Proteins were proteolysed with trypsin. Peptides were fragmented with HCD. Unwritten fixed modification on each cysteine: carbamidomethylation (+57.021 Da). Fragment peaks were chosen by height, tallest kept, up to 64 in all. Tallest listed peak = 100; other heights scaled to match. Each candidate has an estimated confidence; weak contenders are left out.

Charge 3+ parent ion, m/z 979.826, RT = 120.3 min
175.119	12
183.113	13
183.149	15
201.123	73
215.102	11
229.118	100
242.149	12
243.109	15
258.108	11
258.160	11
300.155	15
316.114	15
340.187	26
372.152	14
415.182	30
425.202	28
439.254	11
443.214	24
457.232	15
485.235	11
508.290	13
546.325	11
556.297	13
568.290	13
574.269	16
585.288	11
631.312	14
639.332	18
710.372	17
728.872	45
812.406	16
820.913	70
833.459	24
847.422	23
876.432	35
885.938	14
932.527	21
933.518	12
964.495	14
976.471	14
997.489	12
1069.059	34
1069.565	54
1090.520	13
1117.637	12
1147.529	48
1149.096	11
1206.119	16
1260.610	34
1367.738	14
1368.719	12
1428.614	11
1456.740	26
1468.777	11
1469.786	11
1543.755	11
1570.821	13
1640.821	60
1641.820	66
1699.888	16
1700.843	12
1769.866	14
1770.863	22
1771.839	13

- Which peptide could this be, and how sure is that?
  EVVDLQENQIEPSPVLGNEHAMSFVR
Confidence: very likely
Lower-ranked matches: none found

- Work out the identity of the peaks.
  b2 = 229.118, a2 = 201.123, y15^2 = 820.913, y15+i = 1641.820, y15 = 1640.821, y10 = 1147.529, y13^2 = 728.872, y16-H2O^2 = 876.432, y11 = 1260.610, b4-H2O = 425.202, y13 = 1456.740, internal IEP = 340.187, b4 = 443.214, y7 = 847.422, y16+i = 1770.863, y5 = 639.332, y6 = 710.372, y10^2 = 574.269, y15-NH3^2 = 812.406, internal NQ = 243.109, internal QEN = 372.152, y8 = 976.471, y16 = 1769.866, b5 = 556.297, y4 = 508.290, y9 = 1090.520, y1 = 175.119, internal LQ = 242.149, y18-NH3^2 = 997.489, internal LQEN = 485.235, internal QE = 258.108, internal VD = 215.102, y14 = 1543.755

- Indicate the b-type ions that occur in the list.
  b2, b4 and b5.

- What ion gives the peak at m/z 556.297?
  The peak at m/z 556.297 is b5: the first 5 residues (EVVDL), charge 1+.

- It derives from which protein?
  Response regulator (B9G79_02140, A0A1Z3N4Y8, Bdellovibrio bacteriovorus), residues 101 to 126.

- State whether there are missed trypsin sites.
  None present.